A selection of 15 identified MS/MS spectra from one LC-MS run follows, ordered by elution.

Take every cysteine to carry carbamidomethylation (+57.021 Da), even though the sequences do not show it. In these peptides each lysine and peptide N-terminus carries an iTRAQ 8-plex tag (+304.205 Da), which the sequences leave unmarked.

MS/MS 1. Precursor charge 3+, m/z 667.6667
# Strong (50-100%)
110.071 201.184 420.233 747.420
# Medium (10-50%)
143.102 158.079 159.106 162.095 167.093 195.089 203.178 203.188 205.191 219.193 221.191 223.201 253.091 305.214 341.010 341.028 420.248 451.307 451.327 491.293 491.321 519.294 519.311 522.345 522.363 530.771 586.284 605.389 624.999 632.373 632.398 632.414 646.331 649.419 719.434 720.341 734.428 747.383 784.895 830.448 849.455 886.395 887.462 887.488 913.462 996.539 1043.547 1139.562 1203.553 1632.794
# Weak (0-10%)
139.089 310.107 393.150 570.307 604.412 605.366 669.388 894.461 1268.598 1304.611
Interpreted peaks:
imm H 110.07
tag ion 305.21
b1 420.23
a2 491.32
b2 519.31
y2 522.36
y3-CH4SO 605.39
b3 632.40
precursor-CH4SO^3 646.33
y3 669.39
b4 747.42
b5 894.46
y5 913.46
y7-CH4SO 1043.55
b8-CH4SO 1139.56
b8 1203.55
Top candidate: DVLDM(+15.99)GHDEM(+15.99)AK
Estimated probability: 0.99
Other candidates: n/a
Precursor error: -1.1 ppm

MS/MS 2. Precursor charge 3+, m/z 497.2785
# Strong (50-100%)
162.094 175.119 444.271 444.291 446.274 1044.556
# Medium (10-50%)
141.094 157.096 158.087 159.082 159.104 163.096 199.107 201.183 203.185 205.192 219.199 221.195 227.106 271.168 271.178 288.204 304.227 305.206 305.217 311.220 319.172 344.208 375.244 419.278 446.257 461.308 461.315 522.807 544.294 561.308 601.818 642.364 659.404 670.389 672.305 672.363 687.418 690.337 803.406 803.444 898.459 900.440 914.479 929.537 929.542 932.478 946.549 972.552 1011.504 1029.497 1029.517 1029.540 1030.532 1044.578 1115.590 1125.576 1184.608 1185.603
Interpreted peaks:
y1 175.12
y2-NH3 271.18
y2 288.20
b3^2 344.21
y4 446.27
b1 461.32
y5 561.31
b8^2 601.82
a3 659.40
b3-NH3 670.39
b3 687.42
y6 690.34
b5 929.54
y8 932.48
y9-H2O 1011.50
y9 1029.52
b6 1044.56
b7 1115.59
b8-H2O 1184.61
b8-NH3 1185.60
Top candidate: RPELEDASLR
Estimated probability: 0.99
Other candidates: n/a
Precursor error: -4.5 ppm

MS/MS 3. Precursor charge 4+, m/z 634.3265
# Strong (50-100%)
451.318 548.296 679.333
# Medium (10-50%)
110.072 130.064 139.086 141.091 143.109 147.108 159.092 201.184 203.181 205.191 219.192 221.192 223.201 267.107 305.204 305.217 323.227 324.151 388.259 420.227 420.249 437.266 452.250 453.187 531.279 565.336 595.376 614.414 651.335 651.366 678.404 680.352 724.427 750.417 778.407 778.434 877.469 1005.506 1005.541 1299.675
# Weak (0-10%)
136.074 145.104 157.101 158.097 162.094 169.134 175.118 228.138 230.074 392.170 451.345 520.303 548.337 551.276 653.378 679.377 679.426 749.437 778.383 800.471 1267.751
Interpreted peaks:
imm H 110.07
imm W 159.09
y1 451.32
int. WHE 453.19
a2 520.30
b2-NH3 531.28
b2 548.30
int. VQWH 551.28
y3 595.38
a3 651.34
b3 679.33
a4 750.42
b4 778.41
b5 877.47
b6 1005.54
Top candidate: DQMVVQWHEPVNDGGSK
Estimated probability: 0.90
Other candidates: n/a
Precursor error: -3.0 ppm

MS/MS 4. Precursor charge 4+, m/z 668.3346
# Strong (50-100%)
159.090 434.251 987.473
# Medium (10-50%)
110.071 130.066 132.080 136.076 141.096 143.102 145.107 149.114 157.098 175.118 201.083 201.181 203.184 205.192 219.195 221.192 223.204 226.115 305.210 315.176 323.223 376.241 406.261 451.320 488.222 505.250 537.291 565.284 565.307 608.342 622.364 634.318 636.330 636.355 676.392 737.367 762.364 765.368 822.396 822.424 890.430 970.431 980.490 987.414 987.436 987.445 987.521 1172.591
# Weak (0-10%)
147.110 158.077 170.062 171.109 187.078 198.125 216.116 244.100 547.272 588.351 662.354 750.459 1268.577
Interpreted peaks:
imm W 159.09
y1 175.12
tag ion 305.21
a1 406.26
b1 434.25
y4-NH3 488.22
y4 505.25
a2 537.29
a3 608.34
b3 636.33
int. GEGK 676.39
y7 762.36
b4 765.37
b5 822.40
y9-NH3 970.43
y9 987.47
Top candidate: EMAEGWGEGKPQGAEWGSR
Estimated probability: 0.90
Other candidates: n/a
Precursor error: -0.9 ppm

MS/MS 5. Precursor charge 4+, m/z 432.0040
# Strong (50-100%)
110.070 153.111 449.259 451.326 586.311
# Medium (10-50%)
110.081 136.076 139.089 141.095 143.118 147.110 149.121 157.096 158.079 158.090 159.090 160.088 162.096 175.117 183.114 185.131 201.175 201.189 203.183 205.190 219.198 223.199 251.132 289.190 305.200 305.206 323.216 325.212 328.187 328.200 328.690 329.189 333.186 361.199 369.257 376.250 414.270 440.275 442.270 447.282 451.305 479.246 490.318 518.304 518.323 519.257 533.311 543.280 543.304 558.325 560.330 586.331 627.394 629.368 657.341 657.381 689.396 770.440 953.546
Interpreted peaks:
imm H 110.07
y1-NH3 158.09
y1 175.12
b4^2 328.20
y3 333.19
b1 376.25
b2 447.28
b3 518.32
y5-NH3 543.28
b7 953.55
Top candidate: AAAHLQGLVQVASR
Estimated probability: 0.99
Other candidates: n/a
Precursor error: -7.6 ppm

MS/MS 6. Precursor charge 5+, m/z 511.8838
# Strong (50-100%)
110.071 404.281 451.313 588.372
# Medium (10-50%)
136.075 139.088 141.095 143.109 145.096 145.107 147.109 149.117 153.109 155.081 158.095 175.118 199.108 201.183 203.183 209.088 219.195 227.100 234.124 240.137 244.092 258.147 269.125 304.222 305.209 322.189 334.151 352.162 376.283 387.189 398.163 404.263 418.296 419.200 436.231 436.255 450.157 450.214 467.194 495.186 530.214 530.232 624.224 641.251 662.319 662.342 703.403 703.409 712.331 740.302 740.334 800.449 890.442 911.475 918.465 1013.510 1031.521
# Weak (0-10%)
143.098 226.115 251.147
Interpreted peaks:
imm H 110.07
tag ion 305.21
a1 376.28
int. PGNE 398.16
b1 404.28
y1 451.31
y2 588.37
int. PGNEDQ 641.25
y3 703.40
y4 800.45
y5-H2O 911.48
Top candidate: VPGNEDQVIISGLEPDHK
Estimated probability: 0.90
Other candidates: n/a
Precursor error: -1.0 ppm

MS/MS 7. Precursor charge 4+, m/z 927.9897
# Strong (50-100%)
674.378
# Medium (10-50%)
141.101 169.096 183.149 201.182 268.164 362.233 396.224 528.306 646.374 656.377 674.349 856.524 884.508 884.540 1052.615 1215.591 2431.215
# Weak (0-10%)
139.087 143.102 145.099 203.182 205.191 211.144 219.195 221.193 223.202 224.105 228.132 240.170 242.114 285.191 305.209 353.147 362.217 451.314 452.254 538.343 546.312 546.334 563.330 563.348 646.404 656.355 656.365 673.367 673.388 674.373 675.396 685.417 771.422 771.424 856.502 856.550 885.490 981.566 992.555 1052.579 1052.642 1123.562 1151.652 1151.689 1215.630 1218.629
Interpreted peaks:
int. PA-CO 141.10
int. PA 169.10
int. PL-CO 183.15
int. PL 211.14
int. VQ 228.13
int. PSG 242.11
int. PAV 268.16
tag ion 305.21
b1 362.23
int. PAVQ 396.22
y1 451.31
b3-H2O 528.31
y2 538.34
b3 546.31
b4-H2O 656.37
b4 674.38
y3 685.42
b5 771.42
b6 884.51
b7 981.57
y6 992.56
b8 1052.62
y17^2 1123.56
b9 1151.69
y19^2 1215.59
y8 1218.63
Top candidate: GPSQPLPAVQPSGPINMEETRPEGSYFSK
Estimated probability: 0.99
Other candidates: n/a
Precursor error: +5.9 ppm

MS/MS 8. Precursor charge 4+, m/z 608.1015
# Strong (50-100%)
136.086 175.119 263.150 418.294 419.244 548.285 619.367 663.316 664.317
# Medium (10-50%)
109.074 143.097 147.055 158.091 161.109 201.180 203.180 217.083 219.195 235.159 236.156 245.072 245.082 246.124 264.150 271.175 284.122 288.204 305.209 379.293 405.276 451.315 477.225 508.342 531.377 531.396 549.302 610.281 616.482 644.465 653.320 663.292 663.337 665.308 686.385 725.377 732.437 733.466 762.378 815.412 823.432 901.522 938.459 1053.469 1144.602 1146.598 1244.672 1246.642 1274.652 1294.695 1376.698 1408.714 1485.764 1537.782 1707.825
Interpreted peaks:
y1-NH3 158.09
y1 175.12
tag ion 305.21
b1 418.29
y4-H2O 548.29
b3 619.37
y5 653.32
b4 732.44
y7 823.43
y8 938.46
y9 1053.47
y10 1485.76
Top candidate: ISNIVIKDDVASEVYR
Estimated probability: 0.99
Other candidates: n/a
Precursor error: -0.7 ppm

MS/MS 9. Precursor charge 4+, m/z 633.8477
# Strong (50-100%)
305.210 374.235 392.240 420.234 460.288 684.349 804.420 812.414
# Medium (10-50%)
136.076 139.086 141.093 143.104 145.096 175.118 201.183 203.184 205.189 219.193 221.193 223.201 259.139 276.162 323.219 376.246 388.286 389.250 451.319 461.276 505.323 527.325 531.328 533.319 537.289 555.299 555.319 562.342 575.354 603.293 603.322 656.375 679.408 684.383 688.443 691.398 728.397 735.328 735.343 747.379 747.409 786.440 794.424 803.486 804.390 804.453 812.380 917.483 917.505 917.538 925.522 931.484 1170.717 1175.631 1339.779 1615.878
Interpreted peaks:
imm Y 136.08
y1 175.12
y2-NH3 259.14
y2 276.16
tag ion 305.21
y3 389.25
b1 392.24
y4 460.29
y5 531.33
b2-H2O 537.29
b2 555.30
b6^2 679.41
b3 684.35
int. KEE 691.40
y7 747.41
y8 804.42
y12^2 804.45
b4 812.41
y9 917.51
b6-H2O 1339.78
b8 1615.88
Top candidate: SYEQLKEELGDTAAITR
Estimated probability: 0.99
Other candidates: n/a
Precursor error: -3.0 ppm

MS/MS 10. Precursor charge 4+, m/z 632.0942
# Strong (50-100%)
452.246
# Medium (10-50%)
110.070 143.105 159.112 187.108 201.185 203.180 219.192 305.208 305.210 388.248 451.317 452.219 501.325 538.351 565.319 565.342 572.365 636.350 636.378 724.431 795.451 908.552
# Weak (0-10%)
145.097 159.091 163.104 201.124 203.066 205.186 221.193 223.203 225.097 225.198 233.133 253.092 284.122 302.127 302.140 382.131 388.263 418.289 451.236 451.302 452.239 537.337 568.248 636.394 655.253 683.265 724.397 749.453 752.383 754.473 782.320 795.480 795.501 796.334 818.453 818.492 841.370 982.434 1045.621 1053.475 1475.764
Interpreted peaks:
imm H 110.07
imm W 159.09
y1 451.32
b1 452.25
a2 537.34
y2 538.35
b2 565.34
y8-H2O^2 636.35
b3 636.38
y3 724.43
b4 749.45
y4 795.48
y5 908.55
y6 1045.62
y10 1475.76
Top candidate: M(+15.99)IALSVDSVEDHLAWSK
Estimated probability: 0.99
Other candidates: n/a
Precursor error: +0.8 ppm

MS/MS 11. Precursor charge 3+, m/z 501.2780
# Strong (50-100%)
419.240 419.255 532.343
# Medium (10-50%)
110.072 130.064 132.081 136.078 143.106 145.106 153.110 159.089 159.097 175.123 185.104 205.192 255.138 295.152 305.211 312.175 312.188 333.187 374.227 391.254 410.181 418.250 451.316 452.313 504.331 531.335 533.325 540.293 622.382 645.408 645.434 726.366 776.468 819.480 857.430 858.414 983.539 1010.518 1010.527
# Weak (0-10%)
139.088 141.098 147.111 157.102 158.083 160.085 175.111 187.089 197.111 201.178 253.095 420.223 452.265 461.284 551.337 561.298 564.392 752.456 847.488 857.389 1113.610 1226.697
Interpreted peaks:
imm H 110.07
imm W 159.09
y1 175.12
y2-NH3 295.15
y2 312.18
a1 391.25
y3-NH3 410.18
b1 419.26
b2 532.34
y4 540.29
b3 645.43
y5 726.37
b4 776.47
y6 857.43
Top candidate: NIIMWLDHR
Estimated probability: 0.99
Other candidates: n/a
Precursor error: -3.7 ppm

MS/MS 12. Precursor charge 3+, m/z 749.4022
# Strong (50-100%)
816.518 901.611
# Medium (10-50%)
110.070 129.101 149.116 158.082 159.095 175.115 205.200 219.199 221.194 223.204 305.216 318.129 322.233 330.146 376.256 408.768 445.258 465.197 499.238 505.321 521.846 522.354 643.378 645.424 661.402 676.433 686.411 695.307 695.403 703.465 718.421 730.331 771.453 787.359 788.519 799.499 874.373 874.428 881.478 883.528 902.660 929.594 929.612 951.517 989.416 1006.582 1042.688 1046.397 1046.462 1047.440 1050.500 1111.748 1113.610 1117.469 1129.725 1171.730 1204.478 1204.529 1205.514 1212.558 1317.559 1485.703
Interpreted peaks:
y2-NH3 318.13
b4^2 408.77
y3-NH3 465.20
b6^2 521.85
b3-NH3 686.41
y5 730.33
y6 787.36
b4-NH3 799.50
b4 816.52
y7 874.37
a5 901.61
b5 929.61
y8 989.42
b6 1042.69
y10 1117.47
b7 1129.73
Top candidate: RLELLLSAGDSGTFFCR
Estimated probability: 0.99
Other candidates: n/a
Precursor error: +0.7 ppm

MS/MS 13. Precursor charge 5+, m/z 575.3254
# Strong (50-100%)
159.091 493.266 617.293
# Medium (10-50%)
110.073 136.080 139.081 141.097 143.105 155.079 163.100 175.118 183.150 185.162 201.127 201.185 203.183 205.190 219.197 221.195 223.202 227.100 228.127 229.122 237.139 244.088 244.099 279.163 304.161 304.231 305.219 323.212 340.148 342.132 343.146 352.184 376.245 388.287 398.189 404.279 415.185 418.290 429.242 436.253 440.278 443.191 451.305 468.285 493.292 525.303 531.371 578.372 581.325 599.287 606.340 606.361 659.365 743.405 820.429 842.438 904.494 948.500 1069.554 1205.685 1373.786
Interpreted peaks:
y1 175.12
y2 304.16
y3-H2O 415.19
b1 436.25
b2 493.27
y6^2 525.30
a3 578.37
y5-H2O 599.29
b3 606.36
y5 617.29
b6 948.50
y10 1373.79
Top candidate: MGLVDQLVEPLGPGLKPSEER
Estimated probability: 0.90
Other candidates: n/a
Precursor error: -2.9 ppm

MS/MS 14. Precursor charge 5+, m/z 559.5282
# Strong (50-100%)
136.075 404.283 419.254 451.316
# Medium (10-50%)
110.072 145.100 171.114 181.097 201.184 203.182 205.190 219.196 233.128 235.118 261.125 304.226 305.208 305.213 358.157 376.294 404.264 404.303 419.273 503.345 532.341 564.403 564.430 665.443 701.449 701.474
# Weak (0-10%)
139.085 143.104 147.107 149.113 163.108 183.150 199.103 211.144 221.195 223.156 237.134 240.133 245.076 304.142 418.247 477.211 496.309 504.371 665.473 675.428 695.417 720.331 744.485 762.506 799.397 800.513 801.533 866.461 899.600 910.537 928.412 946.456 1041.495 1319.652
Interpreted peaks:
imm H 110.07
imm Y 136.08
tag ion 305.21
b1 404.28
y1 451.32
b2 503.35
y2 564.40
y3 665.44
y4-H2O 744.49
y4 762.51
b5 910.54
Top candidate: VVPYFTQTPHSFLPLPTIK
Estimated probability: 0.90
Other candidates: n/a
Precursor error: -1.6 ppm

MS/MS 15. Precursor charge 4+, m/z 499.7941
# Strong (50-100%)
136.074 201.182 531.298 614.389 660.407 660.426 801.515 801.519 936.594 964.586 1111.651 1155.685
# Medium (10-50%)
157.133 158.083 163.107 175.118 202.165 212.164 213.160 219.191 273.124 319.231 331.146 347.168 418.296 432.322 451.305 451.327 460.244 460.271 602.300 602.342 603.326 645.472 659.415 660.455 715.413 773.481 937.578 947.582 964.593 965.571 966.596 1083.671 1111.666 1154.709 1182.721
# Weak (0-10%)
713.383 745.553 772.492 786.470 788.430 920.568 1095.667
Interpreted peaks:
imm Y 136.07
y1 175.12
y2-NH3 273.12
y3 347.17
y4 460.24
y5 531.30
a3 645.47
y7 715.41
b4 801.52
a5 936.59
b5 964.59
b6 1111.65
Top candidate: RVIQYFAVIAAIGDR
Estimated probability: 0.99
Other candidates: n/a
Precursor error: -5.0 ppm

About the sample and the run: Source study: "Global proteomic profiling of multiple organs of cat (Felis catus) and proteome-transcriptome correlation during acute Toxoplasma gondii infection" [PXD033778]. Derived from Felis catus. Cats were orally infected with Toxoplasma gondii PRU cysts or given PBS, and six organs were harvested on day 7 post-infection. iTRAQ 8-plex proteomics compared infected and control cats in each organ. Sample conditions: time: 7 days post-infection. The digest was prepared with trypsin. Acquisition instrument: TripleTOF 5600.